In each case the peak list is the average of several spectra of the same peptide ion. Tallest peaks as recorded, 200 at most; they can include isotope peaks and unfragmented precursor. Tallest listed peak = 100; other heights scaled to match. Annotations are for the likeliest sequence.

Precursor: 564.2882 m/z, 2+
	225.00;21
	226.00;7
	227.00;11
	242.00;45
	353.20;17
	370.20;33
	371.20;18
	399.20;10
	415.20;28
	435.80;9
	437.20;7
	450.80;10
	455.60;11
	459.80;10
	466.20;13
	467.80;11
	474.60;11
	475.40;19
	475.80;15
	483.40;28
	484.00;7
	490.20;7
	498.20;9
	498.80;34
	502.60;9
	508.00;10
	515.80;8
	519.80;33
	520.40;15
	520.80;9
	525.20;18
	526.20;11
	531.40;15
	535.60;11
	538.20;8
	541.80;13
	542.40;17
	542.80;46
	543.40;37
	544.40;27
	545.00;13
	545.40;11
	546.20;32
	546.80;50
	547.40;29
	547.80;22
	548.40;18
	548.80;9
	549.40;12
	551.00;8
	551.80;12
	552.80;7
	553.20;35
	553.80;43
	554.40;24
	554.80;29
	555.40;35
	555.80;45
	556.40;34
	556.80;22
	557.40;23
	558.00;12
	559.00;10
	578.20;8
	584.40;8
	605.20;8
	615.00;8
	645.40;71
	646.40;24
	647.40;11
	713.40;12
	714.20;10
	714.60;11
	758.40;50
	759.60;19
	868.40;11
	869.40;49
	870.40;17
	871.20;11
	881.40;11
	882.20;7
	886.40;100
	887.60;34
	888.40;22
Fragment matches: 225.00 -> b(2)-NH3, 227.00 -> y(2), 242.00 -> b(2), 353.20 -> b(3)-NH3, 370.20 -> b(3), 415.20 -> y(4), 466.20 -> b(4)-NH3, 483.40 -> b(4), 508.00 -> y(9)²⁺, 519.80 -> b(9)²⁺, 555.40 -> parent-H2O²⁺, 584.40 -> b(5), 645.40 -> y(6), 646.40 -> y(6) M+1, 713.40 -> b(6), 758.40 -> y(7), 759.60 -> y(7) M+1, 886.40 -> y(8), 887.60 -> y(8) M+1
Best candidate: IQQITESTHA (0.99)
PTMs: none | Chemical formula: C47H78N14O18 | Monoisotopic mass: 1126.5619 Da | Order not shown by the fragments: S7-T8

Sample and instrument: Organism: Danio rerio. Fragmented by CID. Fragment tolerance: 0.5 m/z.